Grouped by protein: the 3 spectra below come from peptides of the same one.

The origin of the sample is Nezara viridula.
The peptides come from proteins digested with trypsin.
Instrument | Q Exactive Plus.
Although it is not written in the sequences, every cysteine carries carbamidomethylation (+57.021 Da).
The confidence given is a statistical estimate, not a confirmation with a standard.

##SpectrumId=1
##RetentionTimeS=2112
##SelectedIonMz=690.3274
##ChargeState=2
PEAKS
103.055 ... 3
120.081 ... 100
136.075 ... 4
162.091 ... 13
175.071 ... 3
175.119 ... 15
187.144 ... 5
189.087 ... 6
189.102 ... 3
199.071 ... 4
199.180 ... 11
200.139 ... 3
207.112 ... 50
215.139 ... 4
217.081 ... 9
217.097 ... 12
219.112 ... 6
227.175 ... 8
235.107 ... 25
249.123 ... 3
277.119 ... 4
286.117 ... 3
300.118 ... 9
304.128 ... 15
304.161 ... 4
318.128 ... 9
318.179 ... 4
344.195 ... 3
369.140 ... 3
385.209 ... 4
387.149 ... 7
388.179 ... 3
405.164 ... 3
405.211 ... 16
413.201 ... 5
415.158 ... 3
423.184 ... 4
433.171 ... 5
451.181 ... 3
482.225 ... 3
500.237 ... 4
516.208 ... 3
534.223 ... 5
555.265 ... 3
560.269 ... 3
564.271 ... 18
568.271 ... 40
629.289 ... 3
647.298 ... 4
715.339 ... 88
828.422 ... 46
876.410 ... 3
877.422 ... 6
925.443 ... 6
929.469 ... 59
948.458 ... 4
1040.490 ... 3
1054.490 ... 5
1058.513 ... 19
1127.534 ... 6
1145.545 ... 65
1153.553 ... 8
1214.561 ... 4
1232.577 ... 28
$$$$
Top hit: FSSETLFYTER
ID confidence: 99%
Fragment ions: 120.081 Imm-F | 715.339 y5 | 1145.545 y9 | 929.469 y7 | 207.112 a2 | 828.422 y6 | 568.271 y4 | 1232.577 y10 | 235.107 b2 | 1058.513 y8 | 564.271 y9-H2O(2+) | 405.211 y3 | 304.128 b3-H2O | 175.119 y1 | 217.097 b2-H2O | 217.081 internal-SE | 318.128 internal-SET | 300.118 internal-SET-H2O | 1127.534 y9-H2O | 189.087 internal-SE-CO | 433.171 b4-H2O | 187.144 internal-TL-CO | 534.223 b5-H2O | 304.161 y2 | 1214.561 y10-H2O | 136.075 Imm-Y | 199.071 internal-SE-H2O | 423.184 a4 | 647.298 b6-H2O | 215.139 internal-TL | 405.164 internal-SSET | 175.071 internal-SS | 388.179 y3-NH3 | 451.181 b4

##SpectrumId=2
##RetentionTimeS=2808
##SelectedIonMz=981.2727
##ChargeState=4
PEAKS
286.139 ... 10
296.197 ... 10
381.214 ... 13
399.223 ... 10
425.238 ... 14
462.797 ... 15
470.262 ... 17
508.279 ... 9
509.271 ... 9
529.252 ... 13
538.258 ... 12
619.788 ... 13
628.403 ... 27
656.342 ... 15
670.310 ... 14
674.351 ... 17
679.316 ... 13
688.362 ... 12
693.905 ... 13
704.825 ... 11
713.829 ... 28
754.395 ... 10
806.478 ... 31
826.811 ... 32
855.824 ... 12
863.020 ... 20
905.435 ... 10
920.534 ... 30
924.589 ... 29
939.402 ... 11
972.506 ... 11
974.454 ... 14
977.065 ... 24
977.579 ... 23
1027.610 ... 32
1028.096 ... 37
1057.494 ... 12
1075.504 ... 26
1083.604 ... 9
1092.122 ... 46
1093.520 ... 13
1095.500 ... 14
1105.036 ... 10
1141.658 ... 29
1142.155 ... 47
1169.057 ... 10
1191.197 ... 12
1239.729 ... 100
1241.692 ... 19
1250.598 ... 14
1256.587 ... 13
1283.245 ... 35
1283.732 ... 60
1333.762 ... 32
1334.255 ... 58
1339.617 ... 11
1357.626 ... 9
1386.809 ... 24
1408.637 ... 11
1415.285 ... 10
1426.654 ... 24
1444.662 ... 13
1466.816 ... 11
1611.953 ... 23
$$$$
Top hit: TPSIAGFGSSSTYTSPVVETIDLPKPTYTPAKPVLTAK
ID confidence: 98%
Fragment ions: 1239.729 y23(2+) | 1334.255 y25(2+) 13C | 1142.155 y21(2+) 13C | 1092.122 y20(2+) | 1283.245 y24(2+) | 1027.610 y19(2+) | 1333.762 y25(2+) | 826.811 y23(3+) | 806.478 y15(2+) | 920.534 y17(2+) | 924.589 y9 | 1141.658 y21(2+) | 628.403 y6 | 1075.504 b12-H2O | 1386.809 y13 | 977.065 y18(2+) | 1426.654 b15-H2O | 1611.953 y15 | 863.020 y16(2+) | 470.262 b5 | 674.351 b7 | 462.797 y9(2+) | 656.342 b7-H2O | 974.454 b11-H2O | 425.238 internal-PVVE | 1444.662 b15 | 1093.520 b12 | 693.905 y13(2+) | 381.214 b4-H2O | 1256.587 b13 | 1191.197 y22(2+) | 855.824 y24(3+) | 1339.617 b14-H2O | 1415.285 y26(2+) | 399.223 b4 | 296.197 internal-PVV | 905.435 b10 | 286.139 b3 | 1083.604 y20-NH3(2+) | 1357.626 b14 | 509.271 b6-H2O

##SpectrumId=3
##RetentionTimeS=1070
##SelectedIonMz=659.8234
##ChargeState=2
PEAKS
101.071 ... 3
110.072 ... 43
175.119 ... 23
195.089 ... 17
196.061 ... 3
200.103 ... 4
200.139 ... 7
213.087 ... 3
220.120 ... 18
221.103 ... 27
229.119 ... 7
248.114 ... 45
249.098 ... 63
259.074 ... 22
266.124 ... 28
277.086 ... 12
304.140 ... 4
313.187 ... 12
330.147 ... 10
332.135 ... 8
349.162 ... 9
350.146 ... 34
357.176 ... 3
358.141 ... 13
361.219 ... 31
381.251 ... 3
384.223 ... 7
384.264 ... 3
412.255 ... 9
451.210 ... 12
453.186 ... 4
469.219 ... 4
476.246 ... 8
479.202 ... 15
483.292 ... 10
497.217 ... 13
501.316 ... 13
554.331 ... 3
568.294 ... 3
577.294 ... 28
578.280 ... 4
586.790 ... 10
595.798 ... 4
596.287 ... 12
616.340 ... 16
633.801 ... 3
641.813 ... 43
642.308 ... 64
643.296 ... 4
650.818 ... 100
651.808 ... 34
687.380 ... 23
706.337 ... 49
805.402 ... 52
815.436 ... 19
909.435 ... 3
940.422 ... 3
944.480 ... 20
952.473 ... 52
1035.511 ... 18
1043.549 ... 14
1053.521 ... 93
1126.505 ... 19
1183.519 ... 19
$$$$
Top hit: QHTFVETDSVR
ID confidence: 99%
Fragment ions: 650.818 precursor-H2O(2+) | 1053.521 y9 | 249.098 b2-NH3 | 805.402 y7 | 952.473 y8 | 706.337 y6 | 248.114 b2-H2O | 110.072 Imm-H | 350.146 b3-NH3 | 361.219 y3 | 266.124 b2 | 577.294 y5 | 175.119 y1 | 1035.511 y9-H2O | 497.217 b4-NH3 | 596.287 b5-NH3 | 586.790 y10-H2O(2+) | 349.162 b3-H2O | 476.246 y4 | 229.119 internal-VE | 595.798 y10(2+) | 101.071 a1 | 940.422 b8-H2O

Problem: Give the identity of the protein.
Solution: Coatomer subunit delta (NEZAVI_LOCUS6354, A0A9P0MI55).

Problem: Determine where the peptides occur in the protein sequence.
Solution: QHTFVETDSVR (45-55), TPSIAGFGSSSTYTSPVVETIDLPKPTYTPAKPVLTAK (180-217), FSSETLFYTER (491-501).

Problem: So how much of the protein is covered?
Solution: Covered: 60 of 505 residues = 12%.